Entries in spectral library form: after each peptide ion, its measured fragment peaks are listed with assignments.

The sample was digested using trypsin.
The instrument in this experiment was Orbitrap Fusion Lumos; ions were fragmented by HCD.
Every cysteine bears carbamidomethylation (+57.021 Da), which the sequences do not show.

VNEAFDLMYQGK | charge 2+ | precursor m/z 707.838
178.22   149
203.12   218
204.13   115 "y2"
214.12   246 "b2"
251.12   382
279.12   141
299.17   104
343.16   162 "b3"
385.19   179
407.18   123
434.72   120
440.26   113
476.20   124
477.23   144
495.25   161 "y4"
559.27   208
626.30   134 "y5"
629.30   148
654.31   104
663.30   123
700.34   164
720.33   377
739.38   145 "y6"
769.37   302
787.38   223
821.38   999
844.44   210
854.41   264 "y7"
876.45   156
920.44   312
931.46   197
1001.47   401 "y8"
1004.51   188
1007.47   715
1015.49   130
1018.50   136
1072.51   321 "y9"
1105.53   218
1135.54   374
1201.56   241 "y10"
P(correct): 99%

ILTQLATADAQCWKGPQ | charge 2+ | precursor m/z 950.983
129.10   83
138.05   85
178.23   156
199.18   89 "a2"
227.17   173 "b2"
230.11   161 "internal-TQ"
244.13   229 "y2"
301.15   354 "y3"
310.67   93
322.41   85
343.20   180 "internal-LTQ"
429.25   328 "y4"
438.28   111 "b4-H2O"
456.29   220 "b4"
509.31   126
527.32   217
534.97   81
541.37   138 "a5"
551.36   102 "b5-H2O"
569.36   182 "b5"
615.33   166 "y5"
622.40   111 "b6-H2O"
708.54   86
775.36   342 "y6"
804.91   96
886.39   144 "y7-NH3"
903.42   226 "y7"
927.52   95 "b9"
933.49   119
941.98   197 "p-H2O 2+"
974.45   224 "y8"
1050.54   106
1089.48   564 "y9"
1160.52   529 "y10"
1261.57   790 "y11"
1286.61   107
1314.60   107 "y12-H2O"
1332.60   999 "y12"
1445.69   293 "y13"
1752.96   108
P(correct): 99%